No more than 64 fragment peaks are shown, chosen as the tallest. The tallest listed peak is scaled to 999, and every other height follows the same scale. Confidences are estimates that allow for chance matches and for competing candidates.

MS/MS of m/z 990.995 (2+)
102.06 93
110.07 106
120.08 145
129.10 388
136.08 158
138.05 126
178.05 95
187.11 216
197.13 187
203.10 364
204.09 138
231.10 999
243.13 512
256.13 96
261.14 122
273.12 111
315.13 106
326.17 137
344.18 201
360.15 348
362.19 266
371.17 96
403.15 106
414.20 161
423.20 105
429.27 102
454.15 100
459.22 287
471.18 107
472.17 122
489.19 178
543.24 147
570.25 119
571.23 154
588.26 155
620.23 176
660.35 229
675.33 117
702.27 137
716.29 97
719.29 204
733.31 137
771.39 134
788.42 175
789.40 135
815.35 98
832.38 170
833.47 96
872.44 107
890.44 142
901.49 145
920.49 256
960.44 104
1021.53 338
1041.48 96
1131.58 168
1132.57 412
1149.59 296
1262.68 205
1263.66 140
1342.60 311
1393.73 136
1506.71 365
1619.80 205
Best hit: VSSNAEMIQTSKTEITEL
Confidence: confident, 99%
Lower-ranked matches: n/a
Modifications: none
Molecular formula: C82H141N21O33S
Calculated monoisotopic mass: 1979.9721 Da
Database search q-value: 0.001
Precursor neutral mass: 1979.975 Da
Order taken from the database: V1-S2, S3-A5, S11-E14, E17-L18
Fragment assignments:
102.06 93 immonium E
110.07 106 ?
120.08 145 ?
129.10 388 ?
136.08 158 ?
138.05 126 ?
178.05 95 ?
187.11 216 b2
197.13 187 ?
203.10 364 int. TE-CO
204.09 138 ?
231.10 999 int. TE
243.13 512 y2-H2O
256.13 96 b3-H2O
261.14 122 y2
273.12 111 int. SNA
315.13 106 int. NAE
326.17 137 ?
344.18 201 y3-H2O
360.15 348 int. SSNA
362.19 266 y3
371.17 96 ?
403.15 106 ?
414.20 161 ?
423.20 105 ?
429.27 102 ?
454.15 100 ?
459.22 287 b5
471.18 107 ?
472.17 122 ?
489.19 178 ?
543.24 147 ?
570.25 119 b6-H2O
571.23 154 b6-NH3
588.26 155 b6
620.23 176 ?
660.35 229 ?
675.33 117 ?
702.27 137 b7-NH3
716.29 97 ?
719.29 204 b7
733.31 137 ?
771.39 134 ?
788.42 175 ?
789.40 135 ?
815.35 98 b8-NH3
832.38 170 b8
833.47 96 ?
872.44 107 ?
890.44 142 ?
901.49 145 ?
920.49 256 y8
960.44 104 b9
1021.53 338 y9
1041.48 96 ?
1131.58 168 y10-H2O
1132.57 412 y10-NH3
1149.59 296 y10
1262.68 205 y11
1263.66 140 ?
1342.60 311 ?
1393.73 136 y12
1506.71 365 b14
1619.80 205 b15

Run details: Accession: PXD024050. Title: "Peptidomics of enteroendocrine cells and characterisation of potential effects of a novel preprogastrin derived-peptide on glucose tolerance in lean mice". In terms of species, the sample is from Mus musculus. The experiment did not involve protease digestion of the sample. Data acquired on Q Exactive.